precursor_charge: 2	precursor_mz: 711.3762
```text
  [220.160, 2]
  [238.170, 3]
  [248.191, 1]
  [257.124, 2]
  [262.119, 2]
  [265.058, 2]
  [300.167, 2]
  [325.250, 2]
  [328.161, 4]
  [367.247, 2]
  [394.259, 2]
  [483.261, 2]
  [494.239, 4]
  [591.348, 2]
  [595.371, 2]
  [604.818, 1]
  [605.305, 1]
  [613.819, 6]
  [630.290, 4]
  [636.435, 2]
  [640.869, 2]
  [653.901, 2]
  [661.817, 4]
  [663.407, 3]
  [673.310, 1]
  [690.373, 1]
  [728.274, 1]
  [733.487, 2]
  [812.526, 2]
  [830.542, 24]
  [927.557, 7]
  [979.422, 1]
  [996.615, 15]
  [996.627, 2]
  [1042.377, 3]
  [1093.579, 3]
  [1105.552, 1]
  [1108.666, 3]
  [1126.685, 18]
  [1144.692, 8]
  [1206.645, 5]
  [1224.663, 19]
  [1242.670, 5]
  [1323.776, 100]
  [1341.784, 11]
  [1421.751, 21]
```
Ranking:
* AAGGAPS(ph)PPPPVR(+6)R(+6): 90%
Monoisotopic mass: 1420.7379 Da; Precursor mass error: -0.0 ppm; Organism: Homo sapiens; Neutral mass: 1420.738 Da
Peaks accounted for: 257.12 (b4), 300.17 (a5), 325.25 (y2-H2O), 328.16 (b5), 494.24 (b7-H3PO4), 591.35 (y12-H3PO4²⁺), 636.44 (y5), 733.49 (y6), 830.54 (y7), 996.62 (y9-H3PO4), 1421.75 (precursor)

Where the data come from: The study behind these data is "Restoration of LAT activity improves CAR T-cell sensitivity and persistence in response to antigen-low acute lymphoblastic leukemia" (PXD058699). The sample was obtained from Homo sapiens. The proteins underwent trypsin digestion. Instrument | Q Exactive HF-X. Where isotope peaks gave a fragment's charge, it was converted to its singly charged m/z.